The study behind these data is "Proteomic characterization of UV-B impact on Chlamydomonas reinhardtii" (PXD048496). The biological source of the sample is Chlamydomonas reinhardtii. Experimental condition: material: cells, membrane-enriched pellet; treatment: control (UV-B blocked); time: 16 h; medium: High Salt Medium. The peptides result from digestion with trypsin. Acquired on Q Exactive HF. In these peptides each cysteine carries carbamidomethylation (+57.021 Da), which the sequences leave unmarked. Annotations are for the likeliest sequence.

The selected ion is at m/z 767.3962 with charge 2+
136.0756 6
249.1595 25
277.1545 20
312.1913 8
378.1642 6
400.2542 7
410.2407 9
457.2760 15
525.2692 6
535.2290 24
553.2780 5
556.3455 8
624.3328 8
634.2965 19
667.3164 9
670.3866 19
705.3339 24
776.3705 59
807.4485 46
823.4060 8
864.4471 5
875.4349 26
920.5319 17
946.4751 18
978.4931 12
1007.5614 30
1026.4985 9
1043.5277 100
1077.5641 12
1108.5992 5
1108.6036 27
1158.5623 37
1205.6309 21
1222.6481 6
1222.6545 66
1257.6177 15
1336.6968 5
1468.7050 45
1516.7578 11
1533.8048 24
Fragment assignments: 535.2290: y4+; 634.2965: y5+; 705.3339: y6+; 776.3705: y7+; 875.4349: y8+; 946.4751: y9+; 1043.5277: y10+; 1158.5623: y11+; 1257.6177: y12+; 277.1545: b2+; 1026.4985: y10-NH3+; 249.1595: a2+; 378.1642: internal YVD; 410.2407: internal PAVAA; 136.0756: Imm-Y
Sequence: LYVDPAVAAVCNNK
Match probability: 90%
Precursor mass error: +7.9 ppm
Explained intensity: 48%
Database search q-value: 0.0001
Protein: Pherophorin-C3 protein (CHLRE_06g278162v5, Q3HTK4)
Residues: 317-330
Organism: Chlamydomonas reinhardtii
Precursor neutral mass: 1532.778 Da
Order not shown by the fragments: L1-Y2, C11-K14